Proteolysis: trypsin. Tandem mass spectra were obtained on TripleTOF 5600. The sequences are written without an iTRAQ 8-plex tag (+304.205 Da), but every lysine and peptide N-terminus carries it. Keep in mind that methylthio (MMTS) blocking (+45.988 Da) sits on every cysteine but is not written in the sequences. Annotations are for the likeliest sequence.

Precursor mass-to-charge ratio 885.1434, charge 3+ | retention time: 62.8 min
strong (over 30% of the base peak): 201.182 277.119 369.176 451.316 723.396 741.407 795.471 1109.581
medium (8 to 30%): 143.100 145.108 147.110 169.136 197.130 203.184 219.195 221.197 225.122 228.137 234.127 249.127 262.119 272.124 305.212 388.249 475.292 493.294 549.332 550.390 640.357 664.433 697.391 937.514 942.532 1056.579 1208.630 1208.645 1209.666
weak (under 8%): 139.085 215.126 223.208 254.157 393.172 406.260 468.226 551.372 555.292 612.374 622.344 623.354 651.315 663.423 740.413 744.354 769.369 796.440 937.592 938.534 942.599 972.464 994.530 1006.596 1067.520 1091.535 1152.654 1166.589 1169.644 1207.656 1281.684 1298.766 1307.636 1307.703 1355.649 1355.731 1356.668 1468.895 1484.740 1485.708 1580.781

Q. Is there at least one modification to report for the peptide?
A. No modification to report.

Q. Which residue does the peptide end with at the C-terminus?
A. K = lysine.

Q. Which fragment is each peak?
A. y_1 = 451.316, y_2 = 550.390, y_3 = 664.433, y_4 = 795.471, y_5 = 942.532, y_6 = 1056.579, y_7 = 1169.644, y_9^2+ = 723.396, b_1 = 406.260, b_2 = 493.294, b_3 = 640.357, b_4 = 741.407, b_6 = 937.514, b_8 = 1109.581, b_9 = 1208.645, b_10 = 1355.731, b_11 = 1484.740, y_7-NH3 = 1152.654, y_8-NH3 = 1281.684, b_3-H2O = 622.344, a_3 = 612.374, PV internal = 197.130, NF internal = 262.119, VGD internal = 272.124, FE internal = 277.119, PVGD internal = 369.176, tag ion = 305.212

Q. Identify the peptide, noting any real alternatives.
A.
1) TSFTPVGDVFELNFMNVK: 0.99